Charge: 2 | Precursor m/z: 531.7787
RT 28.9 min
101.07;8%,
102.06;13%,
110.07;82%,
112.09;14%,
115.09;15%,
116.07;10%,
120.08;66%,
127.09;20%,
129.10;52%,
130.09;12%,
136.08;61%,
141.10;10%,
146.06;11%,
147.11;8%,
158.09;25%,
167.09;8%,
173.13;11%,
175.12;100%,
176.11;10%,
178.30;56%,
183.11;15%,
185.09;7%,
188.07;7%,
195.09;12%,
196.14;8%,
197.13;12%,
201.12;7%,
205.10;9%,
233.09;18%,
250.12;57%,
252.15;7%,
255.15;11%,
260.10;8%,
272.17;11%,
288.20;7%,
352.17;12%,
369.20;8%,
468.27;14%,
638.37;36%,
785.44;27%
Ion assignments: 175.12 is y1; 369.20 is y3; 468.27 is y4; 638.37 is y6; 785.44 is y7; 158.09 is y1-NH3; 352.17 is y3-NH3; 260.10 is b2-H2O; 250.12 is a2; 167.09 is int GH-CO; 195.09 is int GH; 205.10 is int FG; 110.07 is Imm-H; 112.09 is Imm-R-NH3; 120.08 is Imm-F; 136.08 is Imm-Y
Rank 1: NYFGLVGHR
Confidence in the match: 0.99
Alternative assignments: none in contention
Share of listed intensity explained: 61%; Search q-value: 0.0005

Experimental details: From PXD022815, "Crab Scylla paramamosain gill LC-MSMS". Source species: Scylla paramamosain. Proteins were proteolysed with trypsin. Instrument: Orbitrap Fusion Lumos, HCD.